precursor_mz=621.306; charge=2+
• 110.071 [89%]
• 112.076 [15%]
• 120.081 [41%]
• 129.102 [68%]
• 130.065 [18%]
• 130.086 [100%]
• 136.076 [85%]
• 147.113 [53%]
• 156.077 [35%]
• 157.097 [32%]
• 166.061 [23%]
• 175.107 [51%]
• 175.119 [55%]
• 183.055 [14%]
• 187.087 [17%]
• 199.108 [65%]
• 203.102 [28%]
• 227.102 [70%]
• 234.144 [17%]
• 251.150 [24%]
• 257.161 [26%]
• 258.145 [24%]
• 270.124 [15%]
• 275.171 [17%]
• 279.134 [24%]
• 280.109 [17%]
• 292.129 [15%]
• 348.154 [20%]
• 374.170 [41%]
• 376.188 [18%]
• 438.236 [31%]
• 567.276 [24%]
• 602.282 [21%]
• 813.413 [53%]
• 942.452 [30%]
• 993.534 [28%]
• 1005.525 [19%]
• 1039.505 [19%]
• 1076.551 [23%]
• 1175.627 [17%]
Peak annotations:
* 120.081 = Imm-F
* 129.102 = y1-H2O
* 130.086 = y1-NH3
* 136.076 = Imm-Y
* 147.113 = y1
* 175.107 = a2
* 199.108 = internal TP
* 203.102 = b2
* 227.102 = internal PE
* 257.161 = y2-H2O
* 258.145 = y2-NH3
* 275.171 = y2
* 292.129 = internal YQ
* 374.170 = internal PEF
* 376.188 = internal EFV
* 438.236 = y3
* 567.276 = y4
* 602.282 = internal PEFVE
* 813.413 = y6
* 942.452 = y7
* 1039.505 = y8
Peptide: TTPEFVEYQK
Reliability: firm
Mods: none | Elemental formula: C57H84N12O19 | Explained intensity: 64% | Observed mass: 1240.597 Da | Peptide ends: one end was not made by the enzyme

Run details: Species in the dataset: Spodoptera frugiperda and Trichoplusia ni. Recorded for this sample: strain: Sf21; material: cells; extract: tryptic peptides, high pH reversed-phase prefractionated; method: MaxQuant Andromeda peak list, HCD FTMS. Peptides were generated by digestion with trypsin. These are deconvoluted peaks, so an ion of higher charge, the precursor included, can appear at its 1+ m/z.